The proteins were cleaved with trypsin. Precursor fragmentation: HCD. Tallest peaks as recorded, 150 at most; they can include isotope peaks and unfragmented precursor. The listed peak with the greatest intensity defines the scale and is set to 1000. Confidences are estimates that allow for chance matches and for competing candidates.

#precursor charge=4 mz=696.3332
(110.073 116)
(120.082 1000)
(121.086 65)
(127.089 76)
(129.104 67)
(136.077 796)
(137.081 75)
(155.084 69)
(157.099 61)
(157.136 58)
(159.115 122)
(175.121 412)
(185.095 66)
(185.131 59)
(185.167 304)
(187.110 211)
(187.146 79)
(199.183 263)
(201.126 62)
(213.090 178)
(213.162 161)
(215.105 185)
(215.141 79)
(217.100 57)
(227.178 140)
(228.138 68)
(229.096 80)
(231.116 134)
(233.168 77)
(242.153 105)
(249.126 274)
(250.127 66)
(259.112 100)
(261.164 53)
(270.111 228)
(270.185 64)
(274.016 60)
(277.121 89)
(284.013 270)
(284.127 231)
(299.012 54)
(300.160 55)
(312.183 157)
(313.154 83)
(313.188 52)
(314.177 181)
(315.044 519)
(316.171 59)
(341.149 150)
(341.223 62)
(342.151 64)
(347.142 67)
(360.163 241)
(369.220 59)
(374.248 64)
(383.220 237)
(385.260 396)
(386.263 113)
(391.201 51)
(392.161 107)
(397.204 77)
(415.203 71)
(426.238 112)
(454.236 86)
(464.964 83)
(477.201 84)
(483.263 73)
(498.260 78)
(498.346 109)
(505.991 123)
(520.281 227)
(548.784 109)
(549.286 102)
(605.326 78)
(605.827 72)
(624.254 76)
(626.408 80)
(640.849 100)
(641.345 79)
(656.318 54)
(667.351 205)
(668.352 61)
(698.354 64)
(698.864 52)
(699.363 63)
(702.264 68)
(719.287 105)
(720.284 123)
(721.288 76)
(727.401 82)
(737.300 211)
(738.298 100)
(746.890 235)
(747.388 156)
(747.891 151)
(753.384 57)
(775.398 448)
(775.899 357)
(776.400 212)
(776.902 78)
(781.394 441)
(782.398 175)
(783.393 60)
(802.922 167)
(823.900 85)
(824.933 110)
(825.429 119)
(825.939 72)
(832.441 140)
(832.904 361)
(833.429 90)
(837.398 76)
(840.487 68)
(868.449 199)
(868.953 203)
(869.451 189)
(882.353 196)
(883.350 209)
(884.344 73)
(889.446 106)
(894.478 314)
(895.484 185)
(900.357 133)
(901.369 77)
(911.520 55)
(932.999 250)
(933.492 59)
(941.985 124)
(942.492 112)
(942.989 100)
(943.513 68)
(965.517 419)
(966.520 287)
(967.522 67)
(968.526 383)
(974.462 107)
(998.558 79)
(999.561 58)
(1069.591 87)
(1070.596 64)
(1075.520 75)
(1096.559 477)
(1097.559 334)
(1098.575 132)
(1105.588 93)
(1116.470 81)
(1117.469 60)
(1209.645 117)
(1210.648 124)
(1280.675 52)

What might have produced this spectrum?
EFTMNNYFSVGPDALMALNFHAHR
Confidence: 0.99

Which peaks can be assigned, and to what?
110.073 is immonium H, 120.082 is immonium F, 121.086 is immonium F isotope, 127.089 is int. GP-CO, 129.104 is int. VG-CO, 136.077 is immonium Y, 137.081 is immonium Y isotope, 155.084 is int. GP, 157.099 is int. VG, 157.136 is int. AL-CO, 159.115 is int. SV-CO, 175.121 is y1, 185.095 is int. PD-CO, 185.131 is int. AL, 187.110 is int. SV, 213.090 is int. PD, 228.138 is int. LN, 229.096 is int. NN, 249.126 is a2, 259.112 is b2-H2O, 270.111 is int. GPD, 277.121 is b2, 284.127 is int. PDA, 300.160 is int. DAL, 312.183 is y2, 313.188 is y2 isotope, 316.171 is int. ALM, 341.149 is int. GPDA, 342.151 is int. GPDA isotope, 347.142 is int. TMN, 360.163 is b3-H2O, 383.220 is y3, 391.201 is y6^2, 392.161 is int. NNY, 483.263 is y8^2, 498.260 is y13^3, 520.281 is y4, 548.784 is y9^2, 549.286 is y9^2 isotope, 605.326 is y10^2, 605.827 is y10^2 isotope, 640.849 is y11^2, 641.345 is y11^2 isotope, 667.351 is y5, 668.352 is y5 isotope, 698.354 is y12^2, 719.287 is b6-H2O, 737.300 is b6, 738.298 is b6 isotope, 746.890 is y13^2, 747.388 is y13^2 isotope, 747.891 is y13^2 2nd isotope, 775.398 is y14^2, 775.899 is y14^2 isotope, 776.400 is y14^2 2nd isotope, 776.902 is y14^2 3rd isotope, 781.394 is y6, 782.398 is y6 isotope, 824.933 is y15^2, 825.429 is y15^2 isotope, 868.449 is y16^2, 868.953 is y16^2 isotope, 869.451 is y16^2 2nd isotope, 882.353 is b7-H2O, 883.350 is b7-H2O isotope, 894.478 is y7, 895.484 is y7 isotope, 941.985 is y17^2, 942.492 is y17^2 isotope, 942.989 is y17^2 2nd isotope, 965.517 is y8, 966.520 is y8 isotope, 967.522 is y8 2nd isotope, 1096.559 is y9, 1097.559 is y9 isotope, 1209.645 is y10, 1210.648 is y10 isotope, 1280.675 is y11

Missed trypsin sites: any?
No missed sites.

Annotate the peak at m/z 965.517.
At m/z 965.517: y8, corresponding to the last 8 residues (ALNFHAHR), charge 1+.